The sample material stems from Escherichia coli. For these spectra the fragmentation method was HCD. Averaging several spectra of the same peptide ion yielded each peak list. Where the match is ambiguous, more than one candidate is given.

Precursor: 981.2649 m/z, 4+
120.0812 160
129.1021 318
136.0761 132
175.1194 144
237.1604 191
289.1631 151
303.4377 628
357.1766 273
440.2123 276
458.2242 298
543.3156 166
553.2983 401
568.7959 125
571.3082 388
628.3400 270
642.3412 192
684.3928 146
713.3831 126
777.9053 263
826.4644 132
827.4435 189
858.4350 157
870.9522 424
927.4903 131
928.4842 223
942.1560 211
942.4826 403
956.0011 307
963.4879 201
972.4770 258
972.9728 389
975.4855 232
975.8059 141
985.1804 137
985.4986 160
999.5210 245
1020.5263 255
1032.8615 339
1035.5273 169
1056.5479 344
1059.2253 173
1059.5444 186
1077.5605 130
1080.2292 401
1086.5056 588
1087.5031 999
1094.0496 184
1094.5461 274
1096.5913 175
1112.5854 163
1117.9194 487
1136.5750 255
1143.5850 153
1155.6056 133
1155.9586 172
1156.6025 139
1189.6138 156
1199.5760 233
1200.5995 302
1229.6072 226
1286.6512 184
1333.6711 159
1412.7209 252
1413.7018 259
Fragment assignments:
y1 175.1194
y2 289.1631
y5 628.3400
y8 928.4842
y9 999.5210
y10 1136.5750
y10^2 568.7959
y11^2 642.3412
y14^2 777.9053
y15^2 827.4435
y16^2 870.9522
y17^2 927.4903
y18^2 956.0011
y19^2 1020.5263
y20^2 1094.0496
y21^2 1143.5850
y23^2 1229.6072
y27^2 1412.7209
y27^3 942.1560
y30^3 1032.8615
y31^3 1056.5479
y32^3 1080.2292
y33^3 1117.9194
y34^3 1155.6056
b4 357.1766
b5 458.2242
b6 571.3082
b7 684.3928
b9 826.4644
b5-18 440.2123
b6-18 553.2983
a6 543.3156
immonium F 120.0812
y27^3 isotope 942.4826
y20^2 isotope 1094.5461
y34^3 isotope 1155.9586
Best candidate: AGIDTIIAAGSKPGVIGDVM(+15.99)EGISVGTLFHAQATPLENR
P(correct): 99%
Chemical formula: C171H281N47O56S
Intensity explained: 56%
Cleavages seen: 23 of 38
Protein's organism: Escherichia coli
Residues the ladder does not order: A1-D4, G10-K12, P13-I16, G17-D18, G26-L28, Q32-T34, P35-E37